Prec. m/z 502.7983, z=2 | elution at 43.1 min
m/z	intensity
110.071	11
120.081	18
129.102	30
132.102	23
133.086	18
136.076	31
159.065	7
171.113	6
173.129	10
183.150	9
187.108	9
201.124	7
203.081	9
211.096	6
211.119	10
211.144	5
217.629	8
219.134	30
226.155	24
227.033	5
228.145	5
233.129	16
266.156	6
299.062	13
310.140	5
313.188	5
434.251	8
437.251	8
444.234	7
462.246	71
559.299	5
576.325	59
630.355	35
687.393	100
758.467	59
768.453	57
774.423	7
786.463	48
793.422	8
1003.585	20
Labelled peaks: 120.081 is imm(F); 132.102 is y_1; 187.108 is VS internal; 201.124 is y_2-H2O; 211.119 is b_2-NH3; 219.134 is y_2; 226.155 is PK internal; 228.145 is b_2; 313.188 is SPK internal; 434.251 is a_4; 437.251 is b_8^2; 444.234 is b_4-H2O; 462.246 is b_4; 559.299 is b_5; 687.393 is b_6; 758.467 is a_7; 768.453 is b_7-H2O; 786.463 is b_7
Peptide: ARFSPKVSL
Confidence: secure
Precursor error: +0.6 ppm; Bonds covered: 6 of 8; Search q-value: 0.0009; Protein: E3 ubiquitin-protein ligase TRIP12 (TRIP12, Q14669); Position in protein: 264-272; Species: Homo sapiens; Order taken from the database: A1-R2, F3-S4

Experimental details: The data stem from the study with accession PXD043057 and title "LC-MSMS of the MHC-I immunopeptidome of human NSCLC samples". Source organism: Homo sapiens. Proteogenomic study of the MHC class I immunopeptidome of primary non-small cell lung cancer tumors, using sample-specific RNA-seq databases to identify MHC I-associated peptides and classify them as mutated or unmutated tumor antigens. All runs are tumor samples from individual patients, some injected twice, with no treatment or control groups. Sample details: material: lung tumor tissue; clinical group: non-small cell lung carcinoma; extract: MHC class I immunoprecipitation (W6/32), eluted peptides. No protease was used to prepare these peptides. Analysis was carried out on orbitrap.